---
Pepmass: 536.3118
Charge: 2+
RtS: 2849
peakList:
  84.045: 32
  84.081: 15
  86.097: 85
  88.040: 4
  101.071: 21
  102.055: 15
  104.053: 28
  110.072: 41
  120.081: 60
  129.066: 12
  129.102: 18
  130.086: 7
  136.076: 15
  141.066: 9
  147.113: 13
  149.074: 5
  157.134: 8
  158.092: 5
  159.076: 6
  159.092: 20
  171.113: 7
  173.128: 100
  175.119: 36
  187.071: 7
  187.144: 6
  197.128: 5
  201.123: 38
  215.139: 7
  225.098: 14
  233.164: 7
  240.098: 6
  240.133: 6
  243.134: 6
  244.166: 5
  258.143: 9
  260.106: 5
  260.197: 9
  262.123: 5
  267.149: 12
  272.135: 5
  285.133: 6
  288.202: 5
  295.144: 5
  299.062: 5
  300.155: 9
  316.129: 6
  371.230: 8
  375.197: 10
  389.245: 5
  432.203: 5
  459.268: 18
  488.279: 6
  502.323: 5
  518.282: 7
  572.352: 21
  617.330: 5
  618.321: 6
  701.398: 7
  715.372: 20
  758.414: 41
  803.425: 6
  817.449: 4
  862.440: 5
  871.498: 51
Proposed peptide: TVLGELGINR
Match confidence: 0.99
Molecular formula: C46H82N14O15
Calculated mass: 1070.6084 Da
Precursor error: +0.6 ppm
Explained intensity: 51%
Backbone bonds with an ion: 6 of 9
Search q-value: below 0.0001
Observed mass: 1070.609 Da
Peak assignments:
y1 175.119
y4 459.268
y5 572.352
y6 701.398
y7 758.414
y8 871.498
b2 201.123
b4 371.230
y1-NH3 158.092
y2-NH3 272.135
a2 173.128
int(GE-CO) 159.076
int(LG) 171.113
int(GE) 187.071
int(EL-CO) 215.139
int(EL) 243.134
int(LGE) 300.155
immonium E-H2O 84.045
immonium L/I 86.097
immonium E 102.055

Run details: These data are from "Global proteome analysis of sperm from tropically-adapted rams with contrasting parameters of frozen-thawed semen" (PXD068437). Sample origin: Ovis aries. Sample details: strain: hair sheep. Proteolysis: trypsin. Source instrument: Q Exactive Plus.